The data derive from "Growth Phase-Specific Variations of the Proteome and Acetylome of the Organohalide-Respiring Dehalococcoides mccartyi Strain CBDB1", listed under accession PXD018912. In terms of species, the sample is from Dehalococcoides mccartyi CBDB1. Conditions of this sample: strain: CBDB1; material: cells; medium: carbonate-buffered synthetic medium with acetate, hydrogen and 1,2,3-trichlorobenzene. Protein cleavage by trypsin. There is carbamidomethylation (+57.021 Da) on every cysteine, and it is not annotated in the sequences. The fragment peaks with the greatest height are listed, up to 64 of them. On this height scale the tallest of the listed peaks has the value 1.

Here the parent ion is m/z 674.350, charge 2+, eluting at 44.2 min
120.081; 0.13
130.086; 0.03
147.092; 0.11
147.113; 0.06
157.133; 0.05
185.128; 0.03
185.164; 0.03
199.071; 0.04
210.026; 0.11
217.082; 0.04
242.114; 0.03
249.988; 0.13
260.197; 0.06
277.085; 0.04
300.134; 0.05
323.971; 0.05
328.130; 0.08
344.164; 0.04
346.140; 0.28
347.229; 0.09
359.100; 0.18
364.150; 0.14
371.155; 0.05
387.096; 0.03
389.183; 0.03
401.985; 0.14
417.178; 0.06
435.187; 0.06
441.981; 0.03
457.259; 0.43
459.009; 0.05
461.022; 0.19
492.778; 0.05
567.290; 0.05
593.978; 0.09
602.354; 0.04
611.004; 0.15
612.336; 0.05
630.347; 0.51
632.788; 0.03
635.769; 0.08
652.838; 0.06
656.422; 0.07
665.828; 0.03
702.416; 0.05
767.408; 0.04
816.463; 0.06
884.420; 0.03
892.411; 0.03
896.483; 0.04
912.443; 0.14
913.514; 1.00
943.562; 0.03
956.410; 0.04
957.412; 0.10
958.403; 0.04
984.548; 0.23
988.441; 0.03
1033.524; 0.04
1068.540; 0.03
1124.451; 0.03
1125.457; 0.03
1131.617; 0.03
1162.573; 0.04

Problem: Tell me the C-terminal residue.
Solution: Lysine, K.

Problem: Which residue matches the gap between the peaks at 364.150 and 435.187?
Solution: The gap amounts to 71.037; the matching residue is alanine (A) at residue mass 71.037.

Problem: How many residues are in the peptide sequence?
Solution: 12 residues long.

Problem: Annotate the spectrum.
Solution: 147.113: y1 | 347.229: y3 | 702.416: y6 | 816.463: y7 | 913.514: y8 | 457.259: y8²⁺ | 984.548: y9 | 492.778: y9²⁺ | 1131.617: y10 | 217.082: b2 | 364.150: b3 | 435.187: b4 | 130.086: y1-NH3 | 896.483: y8-NH3 | 199.071: b2-H2O | 346.140: b3-H2O | 417.178: b4-H2O | 567.290: int PNQNI | 120.081: Imm-F

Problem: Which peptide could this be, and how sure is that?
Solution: ESFAPNQNITVK, 99%

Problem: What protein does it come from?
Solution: Transcription termination/antitermination protein NusA (nusA, A0A916KMJ6), residues 38 to 49.

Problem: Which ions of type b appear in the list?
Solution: b2, b3 and b4.